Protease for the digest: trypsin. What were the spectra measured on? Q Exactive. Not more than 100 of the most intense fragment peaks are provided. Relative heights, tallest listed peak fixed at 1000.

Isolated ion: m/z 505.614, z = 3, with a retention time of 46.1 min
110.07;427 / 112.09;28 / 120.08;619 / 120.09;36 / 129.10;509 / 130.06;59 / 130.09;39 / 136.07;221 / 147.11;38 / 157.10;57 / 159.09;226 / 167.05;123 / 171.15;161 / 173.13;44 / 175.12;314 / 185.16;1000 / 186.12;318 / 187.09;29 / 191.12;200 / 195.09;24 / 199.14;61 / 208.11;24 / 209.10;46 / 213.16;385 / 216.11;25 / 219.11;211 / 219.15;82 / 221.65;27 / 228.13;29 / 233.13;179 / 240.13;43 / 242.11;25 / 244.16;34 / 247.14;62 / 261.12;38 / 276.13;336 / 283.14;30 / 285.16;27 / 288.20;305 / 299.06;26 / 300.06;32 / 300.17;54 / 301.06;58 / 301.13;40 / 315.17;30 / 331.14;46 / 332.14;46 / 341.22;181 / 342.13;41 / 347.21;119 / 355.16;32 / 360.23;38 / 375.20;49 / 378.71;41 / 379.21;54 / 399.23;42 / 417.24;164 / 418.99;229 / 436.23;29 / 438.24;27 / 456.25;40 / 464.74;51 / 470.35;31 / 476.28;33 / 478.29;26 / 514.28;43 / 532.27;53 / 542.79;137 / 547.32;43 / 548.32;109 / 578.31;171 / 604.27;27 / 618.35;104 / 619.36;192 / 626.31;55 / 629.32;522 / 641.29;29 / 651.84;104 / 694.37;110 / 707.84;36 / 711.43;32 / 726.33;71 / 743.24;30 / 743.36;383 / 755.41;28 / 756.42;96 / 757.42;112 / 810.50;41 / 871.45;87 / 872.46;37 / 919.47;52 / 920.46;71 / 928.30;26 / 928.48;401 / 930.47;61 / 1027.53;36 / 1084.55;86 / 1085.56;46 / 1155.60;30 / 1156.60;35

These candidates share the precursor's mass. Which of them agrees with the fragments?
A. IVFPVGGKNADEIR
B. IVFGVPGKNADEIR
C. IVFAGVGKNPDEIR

Candidate C, IVFAGVGKNPDEIR.

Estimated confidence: secure
Ion assignments:
ion	m/z
y1	175.12
y2	288.20
y3	417.24
y4	532.27
y5	629.32
y5 2+	315.17
y6	743.36
y7	871.45
y7 2+	436.23
y8	928.48
y8 2+	464.74
y9 2+	514.28
y10 2+	542.79
y11	1155.60
y11 2+	578.31
y12 2+	651.84
b2	213.16
b3	360.23
y3-H2O	399.23
y6-NH3	726.33
a2	185.16
int(GV-CO)	129.10
int(GV)	157.10
int(GK)	186.12
int(FA-CO)	191.12
int(FA)	219.11
int(VF-CO)	219.15
int(AGV)	228.13
int(VF)	247.14
int(FAG)	276.13
int(AGVG)	285.16
int(GKN)	300.17
int(PDE)	342.13
int(VFAG)	375.20
Imm-R-NH3	112.09
Imm-F	120.08
y11 M+1	1156.60